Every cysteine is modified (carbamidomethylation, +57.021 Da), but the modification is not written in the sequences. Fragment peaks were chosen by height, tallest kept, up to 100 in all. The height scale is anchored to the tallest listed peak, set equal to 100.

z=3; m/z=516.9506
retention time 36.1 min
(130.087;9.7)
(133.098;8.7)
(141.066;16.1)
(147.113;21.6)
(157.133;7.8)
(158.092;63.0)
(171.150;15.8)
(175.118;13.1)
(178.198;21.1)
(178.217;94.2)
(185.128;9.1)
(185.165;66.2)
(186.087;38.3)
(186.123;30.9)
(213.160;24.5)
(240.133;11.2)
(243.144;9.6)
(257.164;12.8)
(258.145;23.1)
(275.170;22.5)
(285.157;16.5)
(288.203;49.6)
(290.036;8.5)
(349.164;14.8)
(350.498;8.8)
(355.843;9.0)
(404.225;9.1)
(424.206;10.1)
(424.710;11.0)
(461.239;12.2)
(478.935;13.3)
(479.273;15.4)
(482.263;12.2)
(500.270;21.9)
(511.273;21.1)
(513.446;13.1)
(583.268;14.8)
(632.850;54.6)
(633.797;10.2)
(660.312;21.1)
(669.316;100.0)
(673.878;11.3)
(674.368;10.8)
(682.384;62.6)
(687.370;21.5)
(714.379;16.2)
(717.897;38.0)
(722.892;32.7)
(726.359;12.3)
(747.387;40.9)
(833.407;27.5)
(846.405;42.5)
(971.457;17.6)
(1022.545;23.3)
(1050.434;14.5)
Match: NAVNKFKTELEQK
Confidence: very strong, 99%
Also possible: none found
Elemental formula: C68H113N19O22 | Matched intensity: 39% | Backbone bonds with an ion: 8 of 12 | From protein: Complement C3 (LOC714514, A0A5F7ZKP5) | Protein positions: 773-785 | Neutral mass: 1547.830 Da
Interpreted peaks:
a_2	158.092
y_11++	682.384
y_10++	632.850
y_6	747.387
b_2	186.087
y_12++	717.897
y_8	1022.545
y_2-NH3	258.145
y_2	275.170
y_4-NH3	500.270
y_1	147.113
parent-NH3+++	511.273
b_3	285.157
y_12+++ isotope	479.273
y_12+++	478.935
a_3	257.164
y_11-NH3++	673.878
b_6	674.368
y_1-NH3	130.087

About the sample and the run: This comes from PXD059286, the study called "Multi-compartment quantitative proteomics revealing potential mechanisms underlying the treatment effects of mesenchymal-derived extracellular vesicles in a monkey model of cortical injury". organism=Macaca mulatta. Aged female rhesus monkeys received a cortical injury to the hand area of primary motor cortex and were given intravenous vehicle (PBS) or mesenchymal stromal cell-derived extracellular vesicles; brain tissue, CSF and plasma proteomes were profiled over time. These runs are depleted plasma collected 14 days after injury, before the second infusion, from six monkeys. Sample conditions: material: depleted plasma; health: cortical injury of primary motor cortex; time: 14 days after injury (before second infusion). Protein digestion was performed with trypsin. Instrument = Orbitrap Fusion Lumos; fragmentation = HCD.